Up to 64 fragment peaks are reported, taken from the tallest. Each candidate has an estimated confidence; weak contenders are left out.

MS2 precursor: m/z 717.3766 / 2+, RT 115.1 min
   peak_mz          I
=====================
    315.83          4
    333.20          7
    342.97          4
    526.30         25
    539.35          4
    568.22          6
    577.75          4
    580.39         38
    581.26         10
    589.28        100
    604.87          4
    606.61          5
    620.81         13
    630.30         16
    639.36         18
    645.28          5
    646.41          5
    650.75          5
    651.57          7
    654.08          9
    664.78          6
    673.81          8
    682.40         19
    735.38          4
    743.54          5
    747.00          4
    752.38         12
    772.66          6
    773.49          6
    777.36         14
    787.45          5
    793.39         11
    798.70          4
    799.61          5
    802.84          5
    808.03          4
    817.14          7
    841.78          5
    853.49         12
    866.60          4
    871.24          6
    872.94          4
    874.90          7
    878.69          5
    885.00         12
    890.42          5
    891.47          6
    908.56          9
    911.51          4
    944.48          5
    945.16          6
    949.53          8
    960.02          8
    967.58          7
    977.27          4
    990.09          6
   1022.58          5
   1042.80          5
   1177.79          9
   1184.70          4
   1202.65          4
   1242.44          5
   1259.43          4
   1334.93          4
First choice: (fo)-EVPLNTIIFM(ox)GR
Chance of being right: 85%
Alternative assignments: none
Modified residues: formylation on the N-terminus and oxidation on M10
Precursor mass error: +0.1 ppm
Explained intensity: 50%
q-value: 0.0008
From protein: Antithrombin-III (SERPINC1, P01008)
Position in protein: 446-457
Protein's organism: Homo sapiens
Labelled peaks: 526.30 = y4, 639.36 = y5 +I, 752.38 = y6 +I, 853.49 = y7 +T, 967.58 = y8 +N, 1177.79 = y10 +PL, 589.28 = y10++, 682.40 = b6, 908.56 = b8 +II, 1202.65 = b10 +FM(ox), 735.38 = y6-NH3, 949.53 = y8-H2O, 580.39 = y10-H2O++, 777.36 = b7-H2O, 891.47 = b8-NH3, 1184.70 = b10-H2O

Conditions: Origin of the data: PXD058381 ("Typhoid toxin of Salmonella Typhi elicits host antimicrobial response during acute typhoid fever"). The sample originates from Homo sapiens. Recorded for this sample: material: blood plasma, immunodepleted of 14 abundant proteins. The protein sample was treated with trypsin for digestion. Instrument = LTQ Orbitrap Elite; fragmentation = CID. MS2 resolution: low (0.5 m/z tolerance).